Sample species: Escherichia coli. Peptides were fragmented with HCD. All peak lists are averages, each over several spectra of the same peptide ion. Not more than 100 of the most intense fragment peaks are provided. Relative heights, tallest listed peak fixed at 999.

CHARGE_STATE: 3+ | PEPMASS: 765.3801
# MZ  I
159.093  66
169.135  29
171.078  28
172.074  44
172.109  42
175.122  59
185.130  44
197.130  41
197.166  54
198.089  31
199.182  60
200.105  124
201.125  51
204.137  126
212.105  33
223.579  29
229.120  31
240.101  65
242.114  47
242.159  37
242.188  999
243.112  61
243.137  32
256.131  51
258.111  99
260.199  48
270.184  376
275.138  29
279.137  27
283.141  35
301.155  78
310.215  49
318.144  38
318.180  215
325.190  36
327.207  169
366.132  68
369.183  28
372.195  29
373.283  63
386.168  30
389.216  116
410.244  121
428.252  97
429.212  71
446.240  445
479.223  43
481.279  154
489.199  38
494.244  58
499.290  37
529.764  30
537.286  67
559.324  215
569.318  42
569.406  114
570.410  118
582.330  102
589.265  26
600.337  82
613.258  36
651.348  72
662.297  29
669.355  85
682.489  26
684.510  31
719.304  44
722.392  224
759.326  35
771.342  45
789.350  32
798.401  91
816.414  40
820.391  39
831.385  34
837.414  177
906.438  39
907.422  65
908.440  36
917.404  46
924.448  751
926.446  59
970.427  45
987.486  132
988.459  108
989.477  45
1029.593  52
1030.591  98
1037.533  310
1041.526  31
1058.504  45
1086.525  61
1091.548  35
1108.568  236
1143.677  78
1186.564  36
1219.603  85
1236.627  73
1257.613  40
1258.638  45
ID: (+57.02)-VIGTATSENGAQAISDYLGANGK, probability 99%
PTMs: carbamidomethylation on the N-terminus; Cleavages seen: 18 of 22; From protein: 3-oxoacyl-[acyl-carrier-protein] reductase FabG (fabG, P0AEK2); Position in protein: 32-54; Order not shown by the fragments: V1-I2, S7-E8, N9-G10, G22-K23
Fragment ions: int. NG = 172.074 | int. AQ-CO = 172.109 | int. AI = 185.130 | int. AQ = 200.105 | int. IS = 201.125 | y2+ = 204.137 | a2+ = 242.188 | int. NGA = 243.112 | b2+ = 270.184 | y3-NH3+ = 301.155 | y3+ = 318.180 | b3+ = 327.207 | int. SDY = 366.132 | y4-NH3+ = 372.195 | y4+ = 389.216 | b4-H2O+ = 410.244 | b4+ = 428.252 | y5-NH3+ = 429.212 | y5+ = 446.240 | int. ISDY = 479.223 | b5-H2O+ = 481.279 | b5+ = 499.290 | y6+ = 559.324 | b6-H2O+ = 582.330 | b6+ = 600.337 | b7-H2O+ = 669.355 | y7+ = 722.392 | b8-H2O+ = 798.401 | b8+ = 816.414 | y8-NH3+ = 820.391 | y8+ = 837.414 | y9-H2O+ = 906.438 | y9-NH3+ = 907.422 | y9-NH3+ isotope = 908.440 | y9+ = 924.448 | b10+ = 987.486 | y10+ = 1037.533 | b11+ = 1058.504 | y11-NH3+ = 1091.548 | y11+ = 1108.568 | b12+ = 1186.564 | y12-NH3+ = 1219.603 | y12+ = 1236.627 | b13+ = 1257.613